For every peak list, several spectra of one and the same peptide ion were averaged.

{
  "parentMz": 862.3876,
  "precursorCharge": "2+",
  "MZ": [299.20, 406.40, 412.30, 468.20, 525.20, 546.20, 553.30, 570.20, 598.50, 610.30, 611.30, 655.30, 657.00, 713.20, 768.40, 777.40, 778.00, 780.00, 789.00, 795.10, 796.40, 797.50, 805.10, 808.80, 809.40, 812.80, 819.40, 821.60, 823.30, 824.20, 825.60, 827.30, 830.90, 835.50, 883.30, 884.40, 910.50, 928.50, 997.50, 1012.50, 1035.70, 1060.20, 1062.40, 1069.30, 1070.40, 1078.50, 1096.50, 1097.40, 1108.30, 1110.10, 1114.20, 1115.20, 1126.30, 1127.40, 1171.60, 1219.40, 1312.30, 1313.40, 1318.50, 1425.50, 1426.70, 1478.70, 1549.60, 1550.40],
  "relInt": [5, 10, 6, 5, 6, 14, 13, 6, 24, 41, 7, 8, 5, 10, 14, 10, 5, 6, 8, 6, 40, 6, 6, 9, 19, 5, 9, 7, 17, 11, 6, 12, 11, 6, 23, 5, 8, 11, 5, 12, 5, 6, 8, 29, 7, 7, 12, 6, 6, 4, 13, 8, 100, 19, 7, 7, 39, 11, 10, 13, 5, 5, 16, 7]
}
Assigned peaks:
406.40,y3 +C(cam)AR
553.30,y4 +M(ox)
610.30,y5 +G
796.40,y6 +W
883.30,y7 +S
1012.50,y8 +E
1069.30,y9 +G
1126.30,y10 +G
1312.30,y11 +W
657.00,y11²⁺
1425.50,y12 +L
713.20,y12²⁺
777.40,y13²⁺ +Q
299.20,b3 +GIQ
412.30,b4 +L
598.50,b5 +W
655.30,b6 +G
928.50,b9 +GES
1171.60,b11 +WG
1318.50,b12 +M(ox)
1478.70,b13 +C(cam)
1549.60,b14 +A
1108.30,y10-H2O
768.40,y13-H2O²⁺
823.30,b8-H2O
910.50,b9-H2O
1096.50,b10-H2O
570.20,a5
611.30,y5 13C
797.50,y6 13C
824.20,b8-H2O 13C
884.40,y7 13C
1070.40,y9 13C
1127.40,y10 13C
1313.40,y11 13C
1426.70,y12 13C
1550.40,b14 13C
ID: GIQLWGGESWGM(ox)C(cam)AR
Match probability: 0.99
Also possible: n/a
Mods: oxidation on M12 and carbamidomethylation on C13; Molecular formula: C74H110N22O22S2; Theoretical neutral mass: 1722.7606 Da; Organism: Schizosaccharomyces pombe; Order not fixed by the main ion series: G1-I2

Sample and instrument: The material is from Schizosaccharomyces pombe. For these spectra the fragmentation method was CID. Low-resolution MS/MS; allow 0.5 m/z on fragment masses.